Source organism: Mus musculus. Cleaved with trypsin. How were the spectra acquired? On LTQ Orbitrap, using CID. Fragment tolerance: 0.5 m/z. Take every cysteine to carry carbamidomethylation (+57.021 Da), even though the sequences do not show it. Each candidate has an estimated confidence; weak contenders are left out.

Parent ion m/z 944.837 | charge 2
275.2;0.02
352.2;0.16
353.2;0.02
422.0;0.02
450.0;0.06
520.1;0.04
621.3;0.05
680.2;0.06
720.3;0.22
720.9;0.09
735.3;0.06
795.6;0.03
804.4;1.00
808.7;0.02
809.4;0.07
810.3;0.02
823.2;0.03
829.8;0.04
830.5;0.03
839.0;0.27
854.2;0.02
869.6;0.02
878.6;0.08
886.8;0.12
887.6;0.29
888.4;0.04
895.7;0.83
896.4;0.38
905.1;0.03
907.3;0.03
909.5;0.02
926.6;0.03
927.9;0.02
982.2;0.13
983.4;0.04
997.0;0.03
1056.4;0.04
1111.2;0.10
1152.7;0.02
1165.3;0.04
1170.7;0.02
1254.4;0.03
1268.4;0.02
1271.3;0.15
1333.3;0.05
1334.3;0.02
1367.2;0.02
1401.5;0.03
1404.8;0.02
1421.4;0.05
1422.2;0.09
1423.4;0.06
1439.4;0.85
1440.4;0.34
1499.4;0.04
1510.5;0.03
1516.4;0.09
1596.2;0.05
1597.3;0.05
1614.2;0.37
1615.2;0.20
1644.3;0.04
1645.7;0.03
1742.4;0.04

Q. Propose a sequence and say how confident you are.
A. {"GGS(ph)PAPACESCNCADQK": "confident, 99%"}

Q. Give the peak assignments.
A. 275.2 = y2 | 621.3 = y5 | 735.3 = y6 | 982.2 = y8 | 1111.2 = y9 | 1271.3 = y10 | 1439.4 = y12 | 720.3 = y12++ | 1510.5 = y13 | 804.4 = y14++ | 887.6 = y15++ | 450.0 = b5 | 1268.4 = b12 | 1499.4 = b14 | 1614.2 = b15 | 1742.4 = b16 | 1254.4 = y10-NH3 | 1421.4 = y12-H2O | 1422.2 = y12-NH3 | 839.0 = y15-H3PO4++ | 352.2 = b5-H3PO4 | 520.1 = b7-H3PO4 | 680.2 = b8-H3PO4 | 809.4 = b9-H3PO4 | 1056.4 = b11-H3PO4 | 1401.5 = b14-H3PO4 | 1516.4 = b15-H3PO4 | 1596.2 = b15-H2O | 1597.3 = b15-NH3 | 1644.3 = b16-H3PO4 | 422.0 = a5 | 895.7 = parent-H3PO4++ | 353.2 = b5-H3PO4 M+1 | 810.3 = b9-H3PO4 M+1 | 983.4 = y8 M+1 | 1440.4 = y12 M+1 | 1615.2 = b15 M+1

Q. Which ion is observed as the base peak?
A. m/z 804.4 is y14++: the last 14 residues (PAPACESCNCADQK), charge 2+.

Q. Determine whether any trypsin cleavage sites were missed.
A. Zero missed sites.

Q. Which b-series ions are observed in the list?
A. b5, b12, b14, b15 and b16.